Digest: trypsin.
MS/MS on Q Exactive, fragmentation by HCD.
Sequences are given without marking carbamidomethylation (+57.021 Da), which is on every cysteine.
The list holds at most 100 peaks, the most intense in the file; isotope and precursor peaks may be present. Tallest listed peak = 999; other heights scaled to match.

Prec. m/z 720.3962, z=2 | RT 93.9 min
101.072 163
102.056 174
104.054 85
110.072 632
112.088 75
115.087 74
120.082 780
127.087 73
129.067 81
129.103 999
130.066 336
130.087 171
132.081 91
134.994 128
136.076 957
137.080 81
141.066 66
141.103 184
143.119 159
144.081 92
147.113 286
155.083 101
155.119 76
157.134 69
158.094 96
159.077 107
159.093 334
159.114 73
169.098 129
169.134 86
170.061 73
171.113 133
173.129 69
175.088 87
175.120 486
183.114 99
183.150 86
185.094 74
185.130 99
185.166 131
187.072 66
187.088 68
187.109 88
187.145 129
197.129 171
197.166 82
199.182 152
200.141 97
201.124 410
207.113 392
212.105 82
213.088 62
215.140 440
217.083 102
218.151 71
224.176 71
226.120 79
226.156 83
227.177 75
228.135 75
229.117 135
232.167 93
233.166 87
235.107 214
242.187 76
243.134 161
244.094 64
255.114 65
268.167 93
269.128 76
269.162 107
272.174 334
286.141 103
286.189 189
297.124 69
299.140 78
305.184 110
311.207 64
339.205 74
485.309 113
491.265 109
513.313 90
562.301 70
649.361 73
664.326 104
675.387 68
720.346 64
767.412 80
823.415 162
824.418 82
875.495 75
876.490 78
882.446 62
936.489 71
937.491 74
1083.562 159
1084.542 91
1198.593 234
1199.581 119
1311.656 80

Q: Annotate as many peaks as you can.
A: 101.072 immonium Q | 102.056 immonium E | 104.054 immonium M | 112.088 immonium R-NH3 | 120.082 immonium F | 158.094 y1-NH3 | 175.120 y1 | 224.176 b2-H2O | 242.187 b2 | 339.205 b3-H2O | 823.415 y6 | 824.418 y6 isotope | 936.489 y7 | 937.491 y7 isotope | 1083.562 y8 | 1198.593 y9 | 1311.656 y10

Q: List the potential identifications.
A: {"KLDFIIQEMFR": 0.99}

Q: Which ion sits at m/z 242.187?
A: The m/z 242.187 peak is b2, meaning the first 2 residues (KL), charge 1+.